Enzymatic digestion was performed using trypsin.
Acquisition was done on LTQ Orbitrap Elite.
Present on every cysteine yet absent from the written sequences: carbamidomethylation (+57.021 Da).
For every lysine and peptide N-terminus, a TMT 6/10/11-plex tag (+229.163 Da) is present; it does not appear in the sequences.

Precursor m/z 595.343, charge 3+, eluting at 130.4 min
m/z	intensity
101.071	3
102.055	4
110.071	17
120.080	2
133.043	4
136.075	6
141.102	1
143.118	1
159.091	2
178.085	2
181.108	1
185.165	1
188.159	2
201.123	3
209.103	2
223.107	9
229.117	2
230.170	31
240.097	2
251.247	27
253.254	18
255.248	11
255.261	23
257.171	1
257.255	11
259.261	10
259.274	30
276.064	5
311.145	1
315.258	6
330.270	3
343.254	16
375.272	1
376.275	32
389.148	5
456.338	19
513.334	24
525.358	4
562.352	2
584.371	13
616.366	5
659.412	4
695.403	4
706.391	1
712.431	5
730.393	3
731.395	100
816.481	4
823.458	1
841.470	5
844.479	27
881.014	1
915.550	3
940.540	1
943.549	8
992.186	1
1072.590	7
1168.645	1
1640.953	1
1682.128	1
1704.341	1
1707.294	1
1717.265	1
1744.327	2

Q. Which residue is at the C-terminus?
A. Lysine, i.e. K.

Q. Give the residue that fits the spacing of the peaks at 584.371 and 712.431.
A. Spacing 128.060 -> glutamine (Q), residue mass 128.059.

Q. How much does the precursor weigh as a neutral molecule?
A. 1783.007 Da [(m/z − 1.00728) × 3].

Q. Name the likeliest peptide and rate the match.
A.
#1 IICDLVEQAHK 0.99

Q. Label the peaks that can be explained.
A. [(101.071, "Imm-Q"), (102.055, "Imm-E"), (110.071, "Imm-H"), (133.043, "Imm-C(cam)"), (181.108, "int AH-CO"), (201.123, "int DL-CO"), (209.103, "int AH"), (229.117, "int DL"), (230.170, "intact tag"), (257.171, "y2(2+)"), (276.064, "int CD"), (315.258, "a1"), (343.254, "b1"), (376.275, "y1"), (389.148, "int ICD"), (456.338, "b2"), (513.334, "y2"), (584.371, "y3"), (616.366, "b3"), (695.403, "y4-NH3"), (712.431, "y4"), (731.395, "b4"), (816.481, "a5"), (823.458, "y5-H2O"), (841.470, "y5"), (844.479, "b5"), (915.550, "a6"), (940.540, "y6"), (943.549, "b6"), (1072.590, "b7"), (1168.645, "y8")]

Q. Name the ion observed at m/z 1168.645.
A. Ion y8 is the peak at m/z 1168.645: the last 8 residues (DLVEQAHK), charge 1+.

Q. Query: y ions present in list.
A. y1, y2, y3, y4, y5, y6 and y8.

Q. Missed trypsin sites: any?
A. No.